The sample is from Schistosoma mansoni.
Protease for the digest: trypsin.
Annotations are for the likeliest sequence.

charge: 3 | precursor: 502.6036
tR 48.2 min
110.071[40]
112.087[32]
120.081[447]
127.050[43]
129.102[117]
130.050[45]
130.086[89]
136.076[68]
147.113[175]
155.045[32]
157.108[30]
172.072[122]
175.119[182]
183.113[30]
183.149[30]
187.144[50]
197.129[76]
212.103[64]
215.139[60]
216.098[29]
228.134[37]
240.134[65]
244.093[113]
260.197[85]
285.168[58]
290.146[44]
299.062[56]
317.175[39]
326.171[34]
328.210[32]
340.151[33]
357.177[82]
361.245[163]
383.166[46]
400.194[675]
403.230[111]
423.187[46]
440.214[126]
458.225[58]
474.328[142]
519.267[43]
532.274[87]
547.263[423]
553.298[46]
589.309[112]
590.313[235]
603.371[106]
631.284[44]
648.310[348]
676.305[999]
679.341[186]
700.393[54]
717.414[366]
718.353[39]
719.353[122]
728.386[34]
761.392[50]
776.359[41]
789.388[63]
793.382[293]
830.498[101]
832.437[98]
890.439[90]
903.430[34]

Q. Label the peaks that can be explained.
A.
147.113,y1
260.197,y2
361.245,y3
474.328,y4
603.371,y5
717.414,y6
830.498,y7
285.168,b2
400.194,b3
547.263,b4
676.305,b5
789.388,b6
903.430,b7
129.102,y1-H2O
130.086,y1-NH3
700.393,y6-NH3
383.166,b3-NH3
519.267,a4
648.310,a5
761.392,a6
187.144,int(LT-CO)
197.129,int(LT-H2O)
215.139,int(LT)
216.098,int(QD-CO)
228.134,int(IN)
244.093,int(QD)
357.177,int(EIN)
458.225,int(NELT)
112.087,imm. R-NH3
120.081,imm. F

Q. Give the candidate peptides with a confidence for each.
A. RQDFEINELTIK
Certainty: very strong
Close rivals: none

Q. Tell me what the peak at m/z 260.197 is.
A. mz=260.197; ion=y2; description=the last 2 residues (IK), charge 1+